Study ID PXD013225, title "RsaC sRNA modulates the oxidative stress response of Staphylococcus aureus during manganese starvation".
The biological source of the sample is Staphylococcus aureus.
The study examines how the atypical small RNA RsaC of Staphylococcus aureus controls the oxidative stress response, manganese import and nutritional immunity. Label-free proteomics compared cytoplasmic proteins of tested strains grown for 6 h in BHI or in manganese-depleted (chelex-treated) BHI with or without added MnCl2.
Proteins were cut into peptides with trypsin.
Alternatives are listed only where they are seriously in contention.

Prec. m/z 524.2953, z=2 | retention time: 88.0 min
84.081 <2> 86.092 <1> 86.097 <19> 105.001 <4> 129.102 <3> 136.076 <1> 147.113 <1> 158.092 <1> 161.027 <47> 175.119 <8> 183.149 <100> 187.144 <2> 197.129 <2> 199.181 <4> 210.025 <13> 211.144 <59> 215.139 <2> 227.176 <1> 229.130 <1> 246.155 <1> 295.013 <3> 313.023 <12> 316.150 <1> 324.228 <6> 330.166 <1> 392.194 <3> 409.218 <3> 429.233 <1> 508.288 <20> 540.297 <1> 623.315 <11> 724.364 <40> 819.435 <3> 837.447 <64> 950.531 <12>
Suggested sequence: PIITDVYAR
Reliability: 99%
Error: +0.0 ppm
Cleavages seen: 8 of 8
Labelled peaks:
immonium L/I	86.097
immonium Y	136.076
y1-NH3	158.092
y1	175.119
a2	183.149
int. IT-CO	187.144
int. IT-H2O	197.129
int. II-CO	199.181
b2	211.144
int. IT	215.139
int. II	227.176
y2-NH3	229.130
y2	246.155
int. TDV	316.150
b3	324.228
int. ITD	330.166
y3-NH3	392.194
y3	409.218
int. ITDV	429.233
y4	508.288
y5	623.315
y6	724.364
y7-H2O	819.435
y7	837.447
y8	950.531